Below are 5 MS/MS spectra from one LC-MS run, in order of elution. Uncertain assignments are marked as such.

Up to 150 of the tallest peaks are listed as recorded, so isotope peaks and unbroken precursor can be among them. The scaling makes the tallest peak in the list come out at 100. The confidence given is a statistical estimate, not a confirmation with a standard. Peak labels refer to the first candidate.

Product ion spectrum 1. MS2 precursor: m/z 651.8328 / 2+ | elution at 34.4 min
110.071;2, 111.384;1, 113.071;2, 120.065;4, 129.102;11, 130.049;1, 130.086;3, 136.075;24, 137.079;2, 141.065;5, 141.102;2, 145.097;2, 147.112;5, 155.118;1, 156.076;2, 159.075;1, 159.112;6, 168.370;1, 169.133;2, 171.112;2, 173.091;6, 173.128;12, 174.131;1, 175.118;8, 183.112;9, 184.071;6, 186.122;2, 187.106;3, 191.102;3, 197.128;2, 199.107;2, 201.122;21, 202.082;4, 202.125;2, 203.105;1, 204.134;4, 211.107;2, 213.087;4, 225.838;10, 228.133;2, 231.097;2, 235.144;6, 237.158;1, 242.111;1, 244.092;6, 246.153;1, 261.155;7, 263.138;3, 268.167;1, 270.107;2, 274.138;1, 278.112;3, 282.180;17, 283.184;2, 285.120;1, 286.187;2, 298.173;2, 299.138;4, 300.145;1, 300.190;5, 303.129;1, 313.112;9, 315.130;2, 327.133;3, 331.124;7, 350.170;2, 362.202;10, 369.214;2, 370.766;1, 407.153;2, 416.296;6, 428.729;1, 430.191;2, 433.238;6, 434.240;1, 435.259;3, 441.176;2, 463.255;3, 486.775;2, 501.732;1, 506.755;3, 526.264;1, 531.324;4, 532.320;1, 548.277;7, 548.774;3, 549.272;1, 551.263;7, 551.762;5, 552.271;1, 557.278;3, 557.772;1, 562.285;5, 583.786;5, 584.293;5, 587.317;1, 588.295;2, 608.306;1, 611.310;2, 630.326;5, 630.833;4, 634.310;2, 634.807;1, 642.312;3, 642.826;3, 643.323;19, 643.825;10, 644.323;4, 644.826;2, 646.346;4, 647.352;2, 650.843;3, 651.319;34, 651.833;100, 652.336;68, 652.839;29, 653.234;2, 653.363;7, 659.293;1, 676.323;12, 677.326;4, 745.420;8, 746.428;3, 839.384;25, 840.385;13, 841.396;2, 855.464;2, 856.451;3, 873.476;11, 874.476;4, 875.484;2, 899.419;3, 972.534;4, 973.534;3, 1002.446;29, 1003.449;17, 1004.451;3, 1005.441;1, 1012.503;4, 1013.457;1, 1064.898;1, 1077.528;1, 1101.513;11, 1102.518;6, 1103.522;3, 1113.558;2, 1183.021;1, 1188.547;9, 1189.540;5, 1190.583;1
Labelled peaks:
mz,ion
175.118,y1
416.296,y3
531.324,y4
646.346,y5
745.420,y6
873.476,y7
972.534,y8
486.775,y8 2+
202.082,b2
331.124,b3
430.191,b4
286.187,y2-NH3
855.464,y7-H2O
856.451,y7-NH3
428.729,y7-NH3 2+
184.071,b2-H2O
313.112,b3-H2O
303.129,a3
642.826,p-H2O 2+
643.323,p-NH3 2+
651.833,p 2+
643.825,p-NH3 2+ isotope
644.323,p-NH3 2+ 2nd isotope
644.826,p-NH3 2+ 3rd isotope
647.352,y5 isotope
652.336,p 2+ isotope
652.839,p 2+ 2nd isotope
746.428,y6 isotope
874.476,y7 isotope
875.484,y7 2nd isotope
973.534,y8 isotope
Interpretation: [+43.0058]-GTEVQVDDIKR
Confidence: 0.80
Precursor neutral mass: 1301.651 Da

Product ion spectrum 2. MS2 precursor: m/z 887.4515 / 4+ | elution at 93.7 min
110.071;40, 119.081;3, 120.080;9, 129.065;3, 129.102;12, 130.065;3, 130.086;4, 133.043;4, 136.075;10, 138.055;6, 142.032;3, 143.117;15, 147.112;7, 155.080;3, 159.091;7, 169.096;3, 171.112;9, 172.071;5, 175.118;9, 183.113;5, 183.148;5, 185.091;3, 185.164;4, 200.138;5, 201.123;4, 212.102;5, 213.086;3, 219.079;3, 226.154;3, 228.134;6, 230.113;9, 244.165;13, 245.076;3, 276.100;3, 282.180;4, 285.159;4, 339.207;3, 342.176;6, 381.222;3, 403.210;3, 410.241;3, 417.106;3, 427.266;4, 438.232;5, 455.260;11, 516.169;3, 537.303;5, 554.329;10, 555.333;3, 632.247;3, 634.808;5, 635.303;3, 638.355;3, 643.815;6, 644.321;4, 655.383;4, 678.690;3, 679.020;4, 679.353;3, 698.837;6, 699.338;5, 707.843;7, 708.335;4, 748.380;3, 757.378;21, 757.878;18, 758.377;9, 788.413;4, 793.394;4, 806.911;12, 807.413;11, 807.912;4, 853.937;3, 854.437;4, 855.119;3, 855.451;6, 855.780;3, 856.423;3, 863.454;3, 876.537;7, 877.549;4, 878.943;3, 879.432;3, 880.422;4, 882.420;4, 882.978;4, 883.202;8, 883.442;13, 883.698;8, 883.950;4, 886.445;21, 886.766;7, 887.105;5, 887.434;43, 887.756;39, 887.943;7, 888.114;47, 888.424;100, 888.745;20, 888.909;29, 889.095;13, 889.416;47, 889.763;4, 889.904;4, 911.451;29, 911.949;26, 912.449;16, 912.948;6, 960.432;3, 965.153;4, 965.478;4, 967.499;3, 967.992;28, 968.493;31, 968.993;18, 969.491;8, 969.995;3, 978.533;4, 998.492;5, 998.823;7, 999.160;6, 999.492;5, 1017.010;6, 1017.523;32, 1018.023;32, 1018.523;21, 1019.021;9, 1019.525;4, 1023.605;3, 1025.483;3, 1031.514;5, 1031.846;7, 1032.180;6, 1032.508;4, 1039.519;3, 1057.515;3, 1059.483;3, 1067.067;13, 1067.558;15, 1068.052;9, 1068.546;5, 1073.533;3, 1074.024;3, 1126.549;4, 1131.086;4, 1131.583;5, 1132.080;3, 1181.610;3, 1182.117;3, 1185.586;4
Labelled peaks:
mz,ion
147.112,y1
244.165,y2
381.222,y3
876.537,y8
1023.605,y9
853.937,y15 2+
911.451,y16 2+
967.992,y17 2+
1017.523,y18 2+
678.690,y18 3+
1067.067,y19 2+
1131.086,y20 2+
1181.610,y21 2+
998.492,y27 3+
1031.514,y28 3+
171.112,b2
228.134,b3
342.176,b4
455.260,b5
554.329,b6
655.383,b7
1057.515,b11
1185.586,b12
129.102,y1-H2O
130.086,y1-NH3
226.154,y2-H2O
438.232,b5-NH3
537.303,b6-NH3
638.355,b7-NH3
143.117,a2
200.138,a3
427.266,a5
883.202,p-NH3 4+
169.096,internal PA
172.071,internal GN
183.113,internal VT-H2O
201.123,internal VT
212.102,internal QT-H2O
230.113,internal QT
245.076,internal DE
282.180,internal PAL
110.071,H immonium
120.080,F immonium
133.043,C(cam) immonium
555.333,b6 isotope
679.020,y18 3+ isotope
679.353,y18 3+ 2nd isotope
854.437,y15 2+ isotope
877.549,y8 isotope
911.949,y16 2+ isotope
912.449,y16 2+ 2nd isotope
912.948,y16 2+ 3rd isotope
968.493,y17 2+ isotope
968.993,y17 2+ 2nd isotope
969.491,y17 2+ 3rd isotope
998.823,y27 3+ isotope
999.160,y27 3+ 2nd isotope
999.492,y27 3+ 3rd isotope
1018.023,y18 2+ isotope
1018.523,y18 2+ 2nd isotope
1019.021,y18 2+ 3rd isotope
1031.846,y28 3+ isotope
1032.180,y28 3+ 2nd isotope
1032.508,y28 3+ 3rd isotope
1131.583,y20 2+ isotope
1132.080,y20 2+ 2nd isotope
1182.117,y21 2+ isotope
Interpretation: AVGNIVTGTDEQTQVVLN[+0.9840]C[+57.0215]DALSHFPALLTHPK
Confidence: 0.95
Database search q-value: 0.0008
Precursor neutral mass: 3545.777 Da
Order not fixed by the main ion series: A1-V2, G8-E11, C19-H24, P26-T30

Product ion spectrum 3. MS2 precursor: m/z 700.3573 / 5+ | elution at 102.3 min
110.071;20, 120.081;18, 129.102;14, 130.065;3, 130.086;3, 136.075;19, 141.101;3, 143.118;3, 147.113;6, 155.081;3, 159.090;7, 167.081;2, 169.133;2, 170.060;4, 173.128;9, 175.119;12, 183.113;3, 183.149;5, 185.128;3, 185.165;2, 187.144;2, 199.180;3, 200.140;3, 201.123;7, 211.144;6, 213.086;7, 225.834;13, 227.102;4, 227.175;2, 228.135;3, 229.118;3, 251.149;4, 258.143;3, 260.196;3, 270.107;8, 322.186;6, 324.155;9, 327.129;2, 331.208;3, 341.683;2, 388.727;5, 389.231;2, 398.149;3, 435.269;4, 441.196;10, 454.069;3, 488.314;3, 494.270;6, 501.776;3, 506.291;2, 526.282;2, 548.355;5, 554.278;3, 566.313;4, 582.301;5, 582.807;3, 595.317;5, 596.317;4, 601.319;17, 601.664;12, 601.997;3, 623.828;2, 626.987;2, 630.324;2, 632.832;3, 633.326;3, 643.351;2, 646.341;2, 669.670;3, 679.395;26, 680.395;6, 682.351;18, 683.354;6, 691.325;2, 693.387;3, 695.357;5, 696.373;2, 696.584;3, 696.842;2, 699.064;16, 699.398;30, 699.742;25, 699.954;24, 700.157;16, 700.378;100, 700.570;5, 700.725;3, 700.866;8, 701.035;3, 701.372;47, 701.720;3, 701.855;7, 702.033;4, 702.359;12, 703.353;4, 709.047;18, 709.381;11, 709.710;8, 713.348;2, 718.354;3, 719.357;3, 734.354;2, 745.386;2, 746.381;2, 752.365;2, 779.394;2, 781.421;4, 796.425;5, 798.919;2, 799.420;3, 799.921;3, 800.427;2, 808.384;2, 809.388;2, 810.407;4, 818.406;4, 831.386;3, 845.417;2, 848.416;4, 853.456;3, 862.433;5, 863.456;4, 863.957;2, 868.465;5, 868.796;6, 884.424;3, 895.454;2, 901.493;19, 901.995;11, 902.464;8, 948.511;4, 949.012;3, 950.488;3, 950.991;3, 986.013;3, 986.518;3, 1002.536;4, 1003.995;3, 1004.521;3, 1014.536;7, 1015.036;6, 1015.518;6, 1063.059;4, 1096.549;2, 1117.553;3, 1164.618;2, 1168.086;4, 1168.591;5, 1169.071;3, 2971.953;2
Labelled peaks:
mz,ion
175.119,y1
331.208,y3
494.270,y4
595.317,y5
682.351,y6
341.683,y6 2+
781.421,y7
582.301,y11 2+
632.832,y12 2+
746.381,y14 2+
810.407,y15 2+
398.149,b3
626.987,b16 3+
1003.995,b17 2+
669.670,b17 3+
1117.553,b19 2+
745.386,b19 3+
1168.086,b20 2+
623.828,y12-H2O 2+
1164.618,y21-NH3 2+
895.454,b15-H2O 2+
270.107,internal PGD
322.186,internal HLA
110.071,H immonium
136.075,Y immonium
582.807,y11 2+ isotope
596.317,y5 isotope
683.354,y6 isotope
1168.591,b20 2+ isotope
Interpretation: EMHLAEQVTNNLK[+57.0215]ELAQQVTPGDIVSTYGVR
Confidence: 0.20
Other possibilities: EMHLAE[+57.0215]QVTNNLKELAQQVTPGDIVSTYGVR, probability 0.05; EMHLAEQVTNNLKE[+57.0215]LAQQVTPGDIVSTYGVR, probability 0.05
Precursor neutral mass: 3496.750 Da

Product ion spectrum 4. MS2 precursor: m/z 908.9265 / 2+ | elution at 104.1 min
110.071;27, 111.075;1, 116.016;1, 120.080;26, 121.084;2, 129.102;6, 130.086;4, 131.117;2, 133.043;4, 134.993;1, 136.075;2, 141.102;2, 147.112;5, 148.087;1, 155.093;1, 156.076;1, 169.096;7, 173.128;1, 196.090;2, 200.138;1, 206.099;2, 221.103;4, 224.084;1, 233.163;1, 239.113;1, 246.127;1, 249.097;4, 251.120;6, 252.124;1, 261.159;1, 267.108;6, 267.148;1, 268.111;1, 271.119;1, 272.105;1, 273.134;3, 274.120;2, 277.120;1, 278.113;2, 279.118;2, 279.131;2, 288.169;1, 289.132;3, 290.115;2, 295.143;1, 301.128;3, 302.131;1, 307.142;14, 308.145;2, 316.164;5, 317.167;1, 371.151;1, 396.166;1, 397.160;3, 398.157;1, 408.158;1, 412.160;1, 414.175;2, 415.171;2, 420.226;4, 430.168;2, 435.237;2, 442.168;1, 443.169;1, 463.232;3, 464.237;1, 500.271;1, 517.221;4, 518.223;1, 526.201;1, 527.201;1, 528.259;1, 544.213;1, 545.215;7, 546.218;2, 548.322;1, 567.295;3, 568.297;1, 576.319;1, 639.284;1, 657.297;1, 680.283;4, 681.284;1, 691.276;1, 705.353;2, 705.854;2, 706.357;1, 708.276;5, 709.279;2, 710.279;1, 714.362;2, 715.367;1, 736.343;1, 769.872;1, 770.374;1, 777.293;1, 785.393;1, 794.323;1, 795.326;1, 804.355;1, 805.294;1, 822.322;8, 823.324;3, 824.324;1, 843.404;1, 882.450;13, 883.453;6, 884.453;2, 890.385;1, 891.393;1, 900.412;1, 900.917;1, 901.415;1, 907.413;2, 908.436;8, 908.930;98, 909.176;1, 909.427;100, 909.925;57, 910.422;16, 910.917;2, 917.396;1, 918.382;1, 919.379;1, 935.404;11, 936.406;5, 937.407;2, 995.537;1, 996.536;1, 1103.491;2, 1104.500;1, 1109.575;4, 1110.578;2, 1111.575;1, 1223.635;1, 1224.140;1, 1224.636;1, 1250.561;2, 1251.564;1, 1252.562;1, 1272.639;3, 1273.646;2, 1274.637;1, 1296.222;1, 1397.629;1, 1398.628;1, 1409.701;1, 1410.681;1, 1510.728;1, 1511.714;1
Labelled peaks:
mz,ion
147.112,y1
307.142,y2
420.226,y3
567.295,y4
714.362,y5
785.393,y6
882.450,y7
995.537,y8
1109.575,y9
1272.639,y10
1409.701,y11
705.353,y11 2+
769.872,y12 2+
843.404,y13 2+
279.118,b2
408.158,b3
545.215,b4
708.276,b5
822.322,b6
935.404,b7
1103.491,b9
1250.561,b10
1397.629,b11
129.102,y1-H2O
130.086,y1-NH3
289.132,y2-H2O
290.115,y2-NH3
805.294,b6-NH3
917.396,b7-H2O
918.382,b7-NH3
251.120,a2
517.221,a4
680.283,a5
794.323,a6
907.413,a7
900.412,p-NH3 2+
908.930,p 2+
141.102,internal PA-CO
169.096,internal PA
233.163,internal FL-CO
239.113,internal EH-CO
246.127,internal LC[+57.0215]-CO
249.097,internal EH-H2O
261.159,internal FL
267.108,internal EH
267.148,internal FF-CO
273.134,internal HY-CO
274.120,internal LC[+57.0215]
278.113,internal YN
295.143,internal FF
301.128,internal HY
316.164,internal PAF
396.166,internal FEH-H2O
412.160,internal EHY-H2O
414.175,internal FEH
415.171,internal HYN
430.168,internal EHY
463.232,internal PAFF
528.259,internal HYNI
544.213,internal EHYN
576.319,internal PAFFL
736.343,internal PAFFLC[+57.0215]
110.071,H immonium
120.080,F immonium
133.043,C(cam) immonium
136.075,Y immonium
111.075,H immonium isotope
121.084,F immonium isotope
252.124,a2 isotope
268.111,internal EH isotope
302.131,internal HY isotope
308.145,y2 isotope
317.167,internal PAF isotope
464.237,internal PAFF isotope
518.223,a4 isotope
546.218,b4 isotope
568.297,y4 isotope
681.284,a5 isotope
705.854,y11 2+ isotope
706.357,y11 2+ 2nd isotope
709.279,b5 isotope
710.279,b5 2nd isotope
715.367,y5 isotope
770.374,y12 2+ isotope
795.326,a6 isotope
823.324,b6 isotope
824.324,b6 2nd isotope
883.453,y7 isotope
884.453,y7 2nd isotope
900.917,p-NH3 2+ isotope
901.415,p-NH3 2+ 2nd isotope
909.427,p 2+ isotope
909.925,p 2+ 2nd isotope
910.422,p 2+ 3rd isotope
919.379,b7-NH3 isotope
936.406,b7 isotope
937.407,b7 2nd isotope
996.536,y8 isotope
1104.500,b9 isotope
1110.578,y9 isotope
1111.575,y9 2nd isotope
1251.564,b10 isotope
1252.562,b10 2nd isotope
1273.646,y10 isotope
1398.628,b11 isotope
Interpretation: MFEHYNIPAFFLC[+57.0215]K
Confidence: 0.99
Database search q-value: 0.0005
Precursor neutral mass: 1815.838 Da
Order not fixed by the main ion series: none

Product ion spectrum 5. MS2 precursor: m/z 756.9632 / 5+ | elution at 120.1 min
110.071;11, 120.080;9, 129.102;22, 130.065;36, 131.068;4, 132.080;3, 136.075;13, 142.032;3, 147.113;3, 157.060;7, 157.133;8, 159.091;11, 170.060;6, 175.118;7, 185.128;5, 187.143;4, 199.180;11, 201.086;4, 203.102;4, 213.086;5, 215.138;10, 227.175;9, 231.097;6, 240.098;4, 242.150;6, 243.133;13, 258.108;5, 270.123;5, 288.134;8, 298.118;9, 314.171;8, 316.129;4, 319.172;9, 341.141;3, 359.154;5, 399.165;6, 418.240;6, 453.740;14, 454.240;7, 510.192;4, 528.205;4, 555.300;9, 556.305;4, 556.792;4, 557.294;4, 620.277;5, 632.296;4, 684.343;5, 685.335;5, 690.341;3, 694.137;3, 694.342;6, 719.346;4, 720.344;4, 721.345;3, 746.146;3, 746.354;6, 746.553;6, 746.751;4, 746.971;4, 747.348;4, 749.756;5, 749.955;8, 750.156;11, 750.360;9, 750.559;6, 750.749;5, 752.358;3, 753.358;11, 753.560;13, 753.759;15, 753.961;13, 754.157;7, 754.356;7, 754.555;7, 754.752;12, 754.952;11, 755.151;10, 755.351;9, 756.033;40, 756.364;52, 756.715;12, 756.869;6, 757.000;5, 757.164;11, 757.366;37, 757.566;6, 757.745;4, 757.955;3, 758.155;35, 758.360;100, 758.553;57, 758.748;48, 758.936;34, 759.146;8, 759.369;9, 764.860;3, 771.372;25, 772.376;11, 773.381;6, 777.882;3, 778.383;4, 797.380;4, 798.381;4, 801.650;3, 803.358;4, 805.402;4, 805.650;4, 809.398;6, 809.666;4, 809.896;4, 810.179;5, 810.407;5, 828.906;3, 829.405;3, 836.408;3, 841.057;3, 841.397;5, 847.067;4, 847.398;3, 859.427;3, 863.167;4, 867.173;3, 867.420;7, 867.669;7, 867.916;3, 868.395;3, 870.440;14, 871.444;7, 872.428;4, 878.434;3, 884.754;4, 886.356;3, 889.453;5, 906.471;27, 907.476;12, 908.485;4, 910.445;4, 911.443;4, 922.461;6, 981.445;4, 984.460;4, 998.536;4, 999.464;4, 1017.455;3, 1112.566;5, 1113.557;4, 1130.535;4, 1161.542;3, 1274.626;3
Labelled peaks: none made
Interpretation: no peptide assigned
Precursor neutral mass: 3779.780 Da

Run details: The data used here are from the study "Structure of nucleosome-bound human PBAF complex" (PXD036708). Sampled organism(s): Homo sapiens. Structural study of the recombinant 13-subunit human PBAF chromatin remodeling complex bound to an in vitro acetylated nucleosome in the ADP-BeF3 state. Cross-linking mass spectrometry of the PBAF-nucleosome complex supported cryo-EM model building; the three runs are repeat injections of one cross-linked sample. PBAF (expressed in Expi293F cells) mixed 1:1 with acetylated nucleosome plus ADP-BeF3, cross-linked with DSS, acetone precipitated, reduced, alkylated, trypsin digested, C18 desalted; EASY-nLC, Q Exactive DDA, pLink2 analysis. Sample conditions: strain: Expi293F; material: purified recombinant PBAF complex bound to acetylated nucleosome; treatment: DSS cross-linking with ADP-BeF3. Digest: trypsin. Instrument: Q Exactive; fragmentation: HCD.